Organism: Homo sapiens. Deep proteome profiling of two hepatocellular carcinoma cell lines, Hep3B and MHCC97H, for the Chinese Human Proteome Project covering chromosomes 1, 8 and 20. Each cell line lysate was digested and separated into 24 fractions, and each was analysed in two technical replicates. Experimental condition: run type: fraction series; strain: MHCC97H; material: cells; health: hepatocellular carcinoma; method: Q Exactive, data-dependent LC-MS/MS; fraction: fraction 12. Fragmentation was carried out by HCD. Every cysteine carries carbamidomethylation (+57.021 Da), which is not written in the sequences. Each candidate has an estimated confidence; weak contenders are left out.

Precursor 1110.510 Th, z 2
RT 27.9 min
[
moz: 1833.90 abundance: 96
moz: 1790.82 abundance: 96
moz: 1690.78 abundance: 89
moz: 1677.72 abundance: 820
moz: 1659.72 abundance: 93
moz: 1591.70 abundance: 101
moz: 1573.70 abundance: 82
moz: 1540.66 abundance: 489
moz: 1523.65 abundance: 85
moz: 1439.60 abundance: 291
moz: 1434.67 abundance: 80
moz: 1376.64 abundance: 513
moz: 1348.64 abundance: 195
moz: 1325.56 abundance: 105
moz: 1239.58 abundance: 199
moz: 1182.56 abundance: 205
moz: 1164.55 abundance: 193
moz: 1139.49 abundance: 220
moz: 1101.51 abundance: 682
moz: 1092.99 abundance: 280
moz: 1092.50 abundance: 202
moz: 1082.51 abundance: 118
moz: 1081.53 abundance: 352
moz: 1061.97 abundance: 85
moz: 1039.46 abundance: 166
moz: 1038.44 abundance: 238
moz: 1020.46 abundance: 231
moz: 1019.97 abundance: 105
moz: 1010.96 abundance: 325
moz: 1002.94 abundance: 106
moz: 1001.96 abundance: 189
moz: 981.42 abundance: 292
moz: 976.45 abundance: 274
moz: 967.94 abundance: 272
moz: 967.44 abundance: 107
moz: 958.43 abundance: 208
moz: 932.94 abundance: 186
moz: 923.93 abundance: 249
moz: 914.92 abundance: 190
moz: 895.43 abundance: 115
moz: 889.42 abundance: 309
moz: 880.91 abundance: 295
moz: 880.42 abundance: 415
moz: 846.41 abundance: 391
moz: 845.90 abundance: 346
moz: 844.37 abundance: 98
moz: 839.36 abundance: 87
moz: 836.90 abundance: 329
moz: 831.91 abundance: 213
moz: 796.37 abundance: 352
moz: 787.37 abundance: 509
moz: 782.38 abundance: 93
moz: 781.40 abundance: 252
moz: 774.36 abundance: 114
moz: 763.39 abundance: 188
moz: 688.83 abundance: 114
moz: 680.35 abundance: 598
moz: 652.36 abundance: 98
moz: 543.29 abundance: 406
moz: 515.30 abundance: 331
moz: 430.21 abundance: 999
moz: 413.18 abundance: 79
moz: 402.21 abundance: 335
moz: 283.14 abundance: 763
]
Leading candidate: PGQFIHTNWTGHGGTVSSSSY (99%)
Modifications: none | Elemental formula: C98H138N28O32 | Calculated monoisotopic mass: 2219.0032 Da | Backbone bonds with an ion: 17 of 20 | Source protein: 6-phosphogluconate dehydrogenase, decarboxylating (PGD, P52209) | Order not fixed by the main ion series: G2-Q3, G13-T15
What each peak is: 283.14 b3; 402.21 a4; 413.18 b4-NH3; 430.21 b4; 515.30 a5; 543.29 b5; 652.36 a6; 680.35 b6; 688.83 b12^2; 763.39 b7-H2O; 781.40 b7; 787.37 b15-H2O^2; 796.37 b15^2; 836.90 b16-H2O^2; 839.36 y16^2; 844.37 y9; 845.90 b16^2; 846.41 b16^2 13C; 880.42 b17-H2O^2; 880.91 b17-NH3^2; 889.42 b17^2; 895.43 b8; 923.93 b18-H2O^2; 932.94 b18^2; 967.44 b19-H2O^2; 967.94 b19-NH3^2; 976.45 b19^2; 981.42 y10; 1010.96 b20-H2O^2; 1019.97 b20^2; 1038.44 y11; 1061.97 y20^2; 1081.53 b9; 1101.51 parent-H2O^2; 1139.49 y12; 1164.55 b10-H2O; 1182.56 b10; 1239.58 b11; 1325.56 y13; 1348.64 a12; 1376.64 b12; 1439.60 y14; 1523.65 y15-NH3; 1540.66 y15; 1659.72 y16-H2O; 1677.72 y16; 1690.78 b16; 1790.82 y17